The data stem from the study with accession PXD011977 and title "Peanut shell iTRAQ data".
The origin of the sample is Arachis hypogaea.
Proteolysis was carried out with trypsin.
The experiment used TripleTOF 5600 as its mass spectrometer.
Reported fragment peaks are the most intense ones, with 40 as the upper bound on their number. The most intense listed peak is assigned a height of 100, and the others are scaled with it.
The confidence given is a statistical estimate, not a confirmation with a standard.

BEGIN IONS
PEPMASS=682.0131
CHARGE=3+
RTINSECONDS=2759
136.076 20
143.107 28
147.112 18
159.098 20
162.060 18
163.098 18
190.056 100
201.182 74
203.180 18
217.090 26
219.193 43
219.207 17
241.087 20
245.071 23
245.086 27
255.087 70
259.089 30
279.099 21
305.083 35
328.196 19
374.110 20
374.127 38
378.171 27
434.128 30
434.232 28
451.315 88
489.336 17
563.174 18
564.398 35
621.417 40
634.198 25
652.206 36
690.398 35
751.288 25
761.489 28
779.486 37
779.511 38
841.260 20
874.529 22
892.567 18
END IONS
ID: (+42.01)-M(+15.99)DEEYDVIVLGTGLK(+304.21) 99%
Mods: acetylation on the N-terminus, oxidation on M1 and an iTRAQ 8-plex tag on K15
Molecular formula: C83[13C]7H146N19[15N]O31S
Matched intensity: 38%
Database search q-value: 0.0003
Observed mass: 2043.017 Da
Residues the ladder does not order: Y5-D6, V7-V9, G11-T12
Peak identities:
m/z 451.32: y1 +K(+304.21)
m/z 564.40: y2 +L
m/z 621.42: y3 +G
m/z 779.49: y5 +GT
m/z 892.57: y6 +L
m/z 190.06: b1 +(+42.01)-M(+15.99)
m/z 305.08: b2 +D
m/z 434.13: b3 +E
m/z 563.17: b4 +E
m/z 841.26: b6 +YD
m/z 761.49: y5-18
m/z 162.06: a1
m/z 136.08: Imm-Y